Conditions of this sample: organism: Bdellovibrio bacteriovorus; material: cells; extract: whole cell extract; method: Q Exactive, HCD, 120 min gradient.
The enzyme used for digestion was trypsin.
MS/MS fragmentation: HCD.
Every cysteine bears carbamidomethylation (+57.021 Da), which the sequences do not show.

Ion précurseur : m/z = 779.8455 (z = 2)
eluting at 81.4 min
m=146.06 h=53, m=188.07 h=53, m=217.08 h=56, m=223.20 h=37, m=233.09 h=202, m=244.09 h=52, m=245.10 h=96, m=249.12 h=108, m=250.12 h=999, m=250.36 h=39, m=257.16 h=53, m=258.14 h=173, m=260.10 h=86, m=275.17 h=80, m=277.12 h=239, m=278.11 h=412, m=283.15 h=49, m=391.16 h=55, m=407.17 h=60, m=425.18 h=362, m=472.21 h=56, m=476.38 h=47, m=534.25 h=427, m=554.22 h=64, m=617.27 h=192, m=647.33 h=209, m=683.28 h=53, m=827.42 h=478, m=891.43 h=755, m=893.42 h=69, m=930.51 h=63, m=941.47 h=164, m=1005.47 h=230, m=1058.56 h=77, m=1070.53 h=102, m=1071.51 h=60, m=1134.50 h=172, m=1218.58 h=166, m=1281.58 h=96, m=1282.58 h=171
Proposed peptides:
- NYFENPM(+15.99)IGSDQK (prob. 0.99)
Formula: C67H99N17O24S
Calculated monoisotopic mass: 1557.6770 Da
Precursor mass error: -0.3 ppm
Matched intensity: 78%
Backbone bonds with an ion: 7 of 12
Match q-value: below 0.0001
Source protein: ATP synthase subunit delta (atpH, Q6MGM4)
Protein positions: 46-58
Assignments: 250.12 = a2, 891.43 = y8, 827.42 = y8-CH4SO, 534.25 = y5, 278.11 = b2, 425.18 = b3, 277.12 = internal-FE, 1005.47 = y9, 647.33 = y6, 258.14 = y2-NH3, 1134.50 = y10, 941.47 = y9-CH4SO, 249.12 = internal-FE-CO, 245.10 = internal-PM(+15.99), 1281.58 = y11, 260.10 = b2-H2O, 275.17 = y2, 554.22 = b4, 407.17 = b3-H2O, 391.16 = internal-FEN, 257.16 = y2-H2O, 244.09 = internal-EN